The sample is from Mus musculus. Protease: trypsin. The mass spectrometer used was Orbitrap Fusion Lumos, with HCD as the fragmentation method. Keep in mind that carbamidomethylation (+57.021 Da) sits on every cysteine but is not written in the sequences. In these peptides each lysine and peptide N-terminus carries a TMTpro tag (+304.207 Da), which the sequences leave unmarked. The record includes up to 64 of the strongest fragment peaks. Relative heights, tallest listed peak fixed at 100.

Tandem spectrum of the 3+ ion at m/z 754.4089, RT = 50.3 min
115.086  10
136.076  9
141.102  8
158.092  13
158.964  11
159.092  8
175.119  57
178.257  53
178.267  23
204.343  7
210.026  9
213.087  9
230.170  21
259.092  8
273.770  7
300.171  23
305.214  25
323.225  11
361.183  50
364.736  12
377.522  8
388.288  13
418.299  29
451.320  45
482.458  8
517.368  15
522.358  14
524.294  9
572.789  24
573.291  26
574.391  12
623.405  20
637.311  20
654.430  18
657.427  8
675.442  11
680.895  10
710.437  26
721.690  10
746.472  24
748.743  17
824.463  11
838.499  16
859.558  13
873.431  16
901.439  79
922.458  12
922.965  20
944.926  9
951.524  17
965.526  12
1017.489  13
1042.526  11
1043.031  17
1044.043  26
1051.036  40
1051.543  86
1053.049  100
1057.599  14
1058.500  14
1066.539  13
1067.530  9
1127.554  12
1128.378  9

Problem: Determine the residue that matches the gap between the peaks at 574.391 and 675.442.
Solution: The observed gap, 101.051, agrees with the residue mass of threonine (T), 101.048.

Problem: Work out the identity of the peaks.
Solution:
- y1-NH3, 158.092
- y1, 175.119
- whole tag, 305.214
- y3, 361.183
- b1, 418.299
- b2, 517.368
- y11++, 572.789
- y11++ iso1, 573.291
- b3, 574.391
- y12++, 637.311
- b4-H2O, 657.427
- b4, 675.442
- b10++, 680.895
- b5, 746.472
- b6, 859.558
- y9, 901.439
- y18++, 922.458
- y18++ iso1, 922.965
- b18++, 1044.043
- y11-NH3, 1127.554

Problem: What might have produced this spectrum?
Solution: LVGTALEESRPGASVEGER
Assignment confidence: 0.99

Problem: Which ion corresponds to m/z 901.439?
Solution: The ion y9 accounts for m/z 901.439: the last 9 residues (PGASVEGER), charge 1+.